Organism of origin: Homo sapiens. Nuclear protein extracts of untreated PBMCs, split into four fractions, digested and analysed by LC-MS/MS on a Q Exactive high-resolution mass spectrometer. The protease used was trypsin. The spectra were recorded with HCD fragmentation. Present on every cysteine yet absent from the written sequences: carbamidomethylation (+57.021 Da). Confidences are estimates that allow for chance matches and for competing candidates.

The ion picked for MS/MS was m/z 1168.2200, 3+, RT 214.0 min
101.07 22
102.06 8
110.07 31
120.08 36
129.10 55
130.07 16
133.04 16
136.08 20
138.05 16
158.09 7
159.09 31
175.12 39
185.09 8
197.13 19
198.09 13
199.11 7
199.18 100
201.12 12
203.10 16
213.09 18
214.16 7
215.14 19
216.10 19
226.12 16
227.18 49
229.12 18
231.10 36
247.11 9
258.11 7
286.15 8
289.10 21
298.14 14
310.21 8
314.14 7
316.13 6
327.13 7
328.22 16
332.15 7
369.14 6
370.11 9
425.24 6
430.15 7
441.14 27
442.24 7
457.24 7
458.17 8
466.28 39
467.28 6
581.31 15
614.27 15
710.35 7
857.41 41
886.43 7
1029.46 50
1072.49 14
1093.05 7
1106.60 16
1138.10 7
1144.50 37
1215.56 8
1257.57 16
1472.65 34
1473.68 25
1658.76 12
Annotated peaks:
- 101.07: imm Q
- 102.06: imm E
- 120.08: imm F
- 133.04: imm C(cam)
- 136.08: imm Y
- 158.09: y1-NH3
- 159.09: imm W
- 175.12: y1
- 197.13: internal IT-H2O
- 198.09: internal TN-H2O
- 199.18: a2
- 201.12: internal VE-CO
- 203.10: internal TE-CO
- 213.09: internal TE-H2O
- 215.14: internal IT
- 216.10: internal TN
- 227.18: b2
- 229.12: internal VE
- 231.10: internal TE
- 258.11: internal EQ
- 286.15: internal WV
- 289.10: internal CQ
- 310.21: b3-H2O
- 328.22: b3
- 466.28: y3
- 581.31: y4
- 710.35: y5
- 857.41: y6
- 1029.46: y8
- 1072.49: y18²⁺
- 1144.50: y9
- 1257.57: y10
- 1472.65: y12
- 1658.76: y14
Hits:
* LITETNCQLWVVEEQSVSQIDGDFEDYKR isolated at M+1 | moderate
* LITETN[Deamidated]CQLWVVEEQSVSQIDGDFEDYKR | very weak
Neutral mass: 3501.638 Da (M+1 peak)